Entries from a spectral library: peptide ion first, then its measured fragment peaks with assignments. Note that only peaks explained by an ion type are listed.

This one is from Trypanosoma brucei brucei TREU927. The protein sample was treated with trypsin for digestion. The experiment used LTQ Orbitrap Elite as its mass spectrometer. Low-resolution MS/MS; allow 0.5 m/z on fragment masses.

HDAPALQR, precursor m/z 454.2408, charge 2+
225.04 4 a2
253.15 70 b2
303.26 4 y2
306.12 46 b3-H2O
324.14 31 b3
445.41 60 parent-H2O(2+)
492.30 4 b5
584.36 78 y5
585.44 22 y5 M+1
655.44 100 y6
656.49 47 y6 M+1
733.46 9 b7
770.45 58 y7
771.46 24 y7 M+1
Confidence: 0.99

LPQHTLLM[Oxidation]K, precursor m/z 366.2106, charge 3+
322.66 15 y8-H2O(3+)
328.60 21 y8(3+)
339.05 4 b3
360.24 16 parent-H2O(3+)
435.03 16 y7-H2O(2+) or y7-NH3(2+)
492.43 100 y8(2+)
520.09 4 y4
Confidence: 0.98

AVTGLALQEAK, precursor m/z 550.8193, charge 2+
171.14 5 b2
218.22 4 y2
244.21 2 a3
272.21 6 b3
347.24 5 y3
424.32 3 b5-H2O
442.27 13 b5
465.81 54 y9(2+)
475.29 16 y4
495.46 2 b6-H2O
513.34 13 b6
541.88 100 parent-H2O(2+)
588.41 22 y5
608.41 2 b7-H2O
626.50 10 b7
642.47 4 y6-NH3
659.48 28 y6
660.39 8 y6 M+1
772.70 5 y7
829.69 15 y8
883.69 6 b9
930.65 31 y9
931.69 5 y9 M+1
954.63 5 b10
Confidence: 0.99

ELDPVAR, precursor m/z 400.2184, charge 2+
175.12 23 y1
215.17 3 a2
221.67 43 y4(2+)
225.18 4 b2-H2O
243.18 3 b2
246.18 35 y2
279.21 18 y5(2+)
340.22 26 b3-H2O
345.38 9 y3
358.22 3 b3
391.26 100 parent-H2O(2+)
437.38 2 b4-H2O
442.43 30 y4
443.50 5 y4 M+1
536.41 23 b5-H2O
557.47 13 y5
607.35 13 b6-H2O
Confidence: 0.98